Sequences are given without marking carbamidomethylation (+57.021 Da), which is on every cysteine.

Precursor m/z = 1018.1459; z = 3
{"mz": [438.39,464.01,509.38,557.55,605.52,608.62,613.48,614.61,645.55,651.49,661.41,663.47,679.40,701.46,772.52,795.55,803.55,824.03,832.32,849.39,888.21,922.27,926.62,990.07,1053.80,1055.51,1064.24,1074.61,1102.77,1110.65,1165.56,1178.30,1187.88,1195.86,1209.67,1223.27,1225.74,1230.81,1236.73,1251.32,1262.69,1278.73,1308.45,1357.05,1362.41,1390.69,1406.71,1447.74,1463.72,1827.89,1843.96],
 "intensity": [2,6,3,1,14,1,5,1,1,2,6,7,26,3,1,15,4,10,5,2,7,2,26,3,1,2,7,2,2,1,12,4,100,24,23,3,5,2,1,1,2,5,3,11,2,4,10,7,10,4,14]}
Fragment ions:
701.46 y7
926.62 y10 +PGA
464.01 y10²⁺
1209.67 y13 +PGE
605.52 y13²⁺
795.55 y17²⁺
824.03 y18²⁺ +G
888.21 y19²⁺ +Q
990.07 y21²⁺ +GF
1102.77 y23²⁺ +PQ
1187.88 y25²⁺ +P(ox)G
1223.27 y26²⁺ +A
1308.45 y28²⁺ +P(ox)G
1357.05 y29²⁺ +P
438.39 b5
679.40 b8 +P(ox)GA
1074.61 b12
1278.73 b14 +GF
1406.71 b15 +Q
1463.72 b16 +G
1843.96 b20
1064.24 b23²⁺ +PGE
661.41 b8-H2O
Hits:
- GLP(ox)GPP(ox)GAP(ox)GPQGFQGPPGEPGEPGASGPMGPR	0.75
Measured neutral mass: 3051.416 Da

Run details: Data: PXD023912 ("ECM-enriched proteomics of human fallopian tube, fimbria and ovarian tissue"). The sample derives from Homo sapiens. Proteolysis was carried out with trypsin. Which instrument? Q Exactive. Fragment m/z values are accurate only to about 0.5.